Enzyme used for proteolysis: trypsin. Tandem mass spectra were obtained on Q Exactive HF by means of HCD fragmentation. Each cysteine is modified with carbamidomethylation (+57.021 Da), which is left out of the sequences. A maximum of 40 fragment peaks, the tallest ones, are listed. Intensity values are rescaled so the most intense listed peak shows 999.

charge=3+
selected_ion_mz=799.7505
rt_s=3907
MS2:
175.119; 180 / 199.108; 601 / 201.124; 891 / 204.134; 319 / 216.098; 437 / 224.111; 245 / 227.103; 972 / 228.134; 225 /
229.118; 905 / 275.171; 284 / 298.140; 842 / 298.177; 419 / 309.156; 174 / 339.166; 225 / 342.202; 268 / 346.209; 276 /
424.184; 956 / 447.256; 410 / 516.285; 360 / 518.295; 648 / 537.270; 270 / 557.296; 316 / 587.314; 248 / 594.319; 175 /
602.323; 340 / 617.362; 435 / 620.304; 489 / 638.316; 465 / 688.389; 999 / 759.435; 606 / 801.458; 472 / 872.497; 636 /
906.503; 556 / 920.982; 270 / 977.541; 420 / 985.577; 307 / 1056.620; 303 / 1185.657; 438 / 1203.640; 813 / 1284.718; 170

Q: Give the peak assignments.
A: 204.134 = y2 +GK, 275.171 = y3 +A, 346.209 = y4 +A, 447.256 = y5 +T, 518.295 = y6 +A, 617.362 = y7 +V, 759.435 = y9 +AA, 906.503 = y10 +F, 977.541 = y11 +A, 1203.640 = y13 +PE, 602.323 = y13^2, 920.982 = y19^2, 229.118 = b2 +DL, 342.202 = b3 +I, 557.296 = b5 +NT, 201.124 = a2, 199.108 = int. TP, 216.098 = int. NT, 227.103 = int. PE, 228.134 = int. IN, 298.140 = int. PEA, 309.156 = int. PPN, 424.184 = int. PPND, 537.270 = int. PPNDL, 638.316 = int. PPNDLT

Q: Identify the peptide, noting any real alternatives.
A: DLINTPPNDLTPEAFAAVATAAGK (0.99)

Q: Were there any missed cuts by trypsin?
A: None.